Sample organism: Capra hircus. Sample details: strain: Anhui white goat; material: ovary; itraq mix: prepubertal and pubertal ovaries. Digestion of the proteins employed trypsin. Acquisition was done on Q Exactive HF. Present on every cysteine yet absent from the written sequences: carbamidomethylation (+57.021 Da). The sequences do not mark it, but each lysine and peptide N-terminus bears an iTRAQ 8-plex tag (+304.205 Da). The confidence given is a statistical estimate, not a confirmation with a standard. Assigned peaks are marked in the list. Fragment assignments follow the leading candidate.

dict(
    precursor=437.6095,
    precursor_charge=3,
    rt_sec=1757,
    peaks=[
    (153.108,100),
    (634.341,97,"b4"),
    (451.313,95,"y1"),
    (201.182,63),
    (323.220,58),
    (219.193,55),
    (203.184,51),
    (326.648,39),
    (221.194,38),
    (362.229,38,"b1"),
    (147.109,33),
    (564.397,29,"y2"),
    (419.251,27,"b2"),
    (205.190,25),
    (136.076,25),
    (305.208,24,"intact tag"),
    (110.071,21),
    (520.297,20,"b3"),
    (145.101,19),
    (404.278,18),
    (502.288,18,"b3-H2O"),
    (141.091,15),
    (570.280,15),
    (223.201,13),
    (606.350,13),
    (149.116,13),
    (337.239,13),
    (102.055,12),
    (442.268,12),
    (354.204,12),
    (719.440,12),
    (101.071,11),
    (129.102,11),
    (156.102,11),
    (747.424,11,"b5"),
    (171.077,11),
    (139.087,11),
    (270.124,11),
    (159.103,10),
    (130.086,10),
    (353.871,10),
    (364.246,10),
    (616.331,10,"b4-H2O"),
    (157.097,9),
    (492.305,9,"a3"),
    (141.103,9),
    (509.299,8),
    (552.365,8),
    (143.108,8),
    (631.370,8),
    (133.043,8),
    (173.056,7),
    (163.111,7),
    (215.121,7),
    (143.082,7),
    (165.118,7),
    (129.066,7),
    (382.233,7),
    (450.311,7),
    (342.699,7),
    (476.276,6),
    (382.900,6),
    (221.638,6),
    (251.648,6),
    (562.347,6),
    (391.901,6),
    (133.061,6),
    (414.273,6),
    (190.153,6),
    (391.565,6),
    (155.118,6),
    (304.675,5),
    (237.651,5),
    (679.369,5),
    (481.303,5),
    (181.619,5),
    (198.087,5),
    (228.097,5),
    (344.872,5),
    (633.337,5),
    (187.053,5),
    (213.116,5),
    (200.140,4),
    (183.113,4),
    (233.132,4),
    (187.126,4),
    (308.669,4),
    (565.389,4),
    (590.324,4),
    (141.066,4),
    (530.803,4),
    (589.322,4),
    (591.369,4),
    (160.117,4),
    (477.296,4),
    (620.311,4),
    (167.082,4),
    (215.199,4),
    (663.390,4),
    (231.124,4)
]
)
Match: GGTNIIK [0.99]
Modified residues: only the fixed ones
Elemental formula: C44[13C]14H103N15[15N]2O16
Mass error: -8.6 ppm
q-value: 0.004
Order not fixed by the main ion series: none